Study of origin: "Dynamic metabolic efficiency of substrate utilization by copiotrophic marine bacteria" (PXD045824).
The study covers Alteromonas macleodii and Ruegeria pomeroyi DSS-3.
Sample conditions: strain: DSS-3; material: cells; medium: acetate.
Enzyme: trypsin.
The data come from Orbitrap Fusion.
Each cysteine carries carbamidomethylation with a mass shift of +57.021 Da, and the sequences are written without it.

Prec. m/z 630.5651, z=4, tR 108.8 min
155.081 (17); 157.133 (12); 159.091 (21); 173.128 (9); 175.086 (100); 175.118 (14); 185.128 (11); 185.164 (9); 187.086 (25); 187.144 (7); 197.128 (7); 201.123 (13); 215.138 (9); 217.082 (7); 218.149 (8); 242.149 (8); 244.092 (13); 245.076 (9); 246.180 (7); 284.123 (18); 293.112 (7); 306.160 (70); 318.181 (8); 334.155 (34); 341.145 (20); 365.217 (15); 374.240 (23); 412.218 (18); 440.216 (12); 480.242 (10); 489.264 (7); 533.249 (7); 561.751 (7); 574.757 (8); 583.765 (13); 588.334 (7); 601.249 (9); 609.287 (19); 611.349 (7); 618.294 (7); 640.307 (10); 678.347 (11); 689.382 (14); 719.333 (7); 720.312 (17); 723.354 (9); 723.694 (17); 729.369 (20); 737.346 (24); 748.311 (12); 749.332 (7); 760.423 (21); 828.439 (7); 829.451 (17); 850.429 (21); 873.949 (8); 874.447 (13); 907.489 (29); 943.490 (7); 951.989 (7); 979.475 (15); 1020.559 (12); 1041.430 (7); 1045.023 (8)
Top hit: FWPGEGVGMGKDHTIFATVDGAVK (confident, 99%)
Modifications: none | Elemental formula: C115H171N29O33S | Theoretical neutral mass: 2518.2315 Da | Error: -0.1 ppm | Backbone bonds with an ion: 11 of 23 | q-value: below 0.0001 | Protein match: Large ribosomal subunit protein bL27 (rpmA, Q5LRY1) | Position in protein: 45-68 | Taxon: Ruegeria pomeroyi | Observed mass: 2518.231 Da | Order not shown by the fragments: F1-W2, G4-E5, G6-V7, G8-I15, G21-A22, V23-K24
Annotated peaks:
imm. W	159.091
int. GEG	244.092
y2	246.180
int. PGE	284.123
a2	306.160
b2	334.155
int. PGEG	341.145
y4	374.240
int. PGEGV	440.216
y5	489.264
y6	588.334
y13-H2O++	678.347
y7	689.382
y22+++	729.369
y8	760.423
y17++	873.949
y17++ iso1	874.447
y9	907.489
y19++	951.989
y21++	1045.023
Probably co-isolated: IADEGDFYEIQEDFAK/3 at m/z 630.62, with b2 185.128, y2 218.149, y3 365.217, y4 480.242, b6 601.249, y5 609.287, y6 737.346, b7 748.311, y7 850.429, y8 979.475